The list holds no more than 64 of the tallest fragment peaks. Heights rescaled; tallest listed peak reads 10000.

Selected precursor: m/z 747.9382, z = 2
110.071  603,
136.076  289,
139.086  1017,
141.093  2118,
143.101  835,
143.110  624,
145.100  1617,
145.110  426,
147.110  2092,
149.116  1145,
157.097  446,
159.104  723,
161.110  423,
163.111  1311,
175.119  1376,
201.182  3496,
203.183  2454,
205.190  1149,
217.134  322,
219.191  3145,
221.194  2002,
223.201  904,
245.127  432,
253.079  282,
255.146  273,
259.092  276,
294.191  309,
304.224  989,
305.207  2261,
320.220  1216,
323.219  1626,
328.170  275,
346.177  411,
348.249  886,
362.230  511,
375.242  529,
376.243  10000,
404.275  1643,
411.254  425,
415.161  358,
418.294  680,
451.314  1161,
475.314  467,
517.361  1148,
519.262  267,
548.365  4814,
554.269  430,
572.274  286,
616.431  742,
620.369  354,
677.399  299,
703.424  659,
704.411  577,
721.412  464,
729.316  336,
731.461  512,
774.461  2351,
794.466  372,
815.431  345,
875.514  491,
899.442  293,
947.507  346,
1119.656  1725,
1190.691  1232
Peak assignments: 451.314 y1+ | 548.365 y2+ | 677.399 y3+ | 774.461 y4+ | 875.514 y5+ | 376.243 b1+ | 620.369 b3+ | 721.412 b4+ | 947.507 b6+ | 348.249 a1+
Best hit: [iTRAQ8plex]-APFTPEPK[iTRAQ8plex]
Chance of being right: 0.98
Mods: an iTRAQ 8-plex tag on the N-terminus and an iTRAQ 8-plex tag on K8 | Elemental formula: C56[13C]14H111N15[15N]2O18 | Error: -5.7 ppm | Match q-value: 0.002 | Protein match: Sulfatase N-terminal domain-containing protein (C7M84_002983, A0A3R7MJF1) | Protein positions: 230-237 | Protein's organism: Penaeus vannamei | Order not fixed by the main ion series: P2-F3

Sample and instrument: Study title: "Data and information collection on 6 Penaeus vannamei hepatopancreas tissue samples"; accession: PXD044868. Taxonomy: Penaeus vannamei. Sample conditions: material: hepatopancreas; treatment: white spot syndrome virus infection; time: 12 h post infection. The protease here was trypsin. The data come from Q Exactive HF.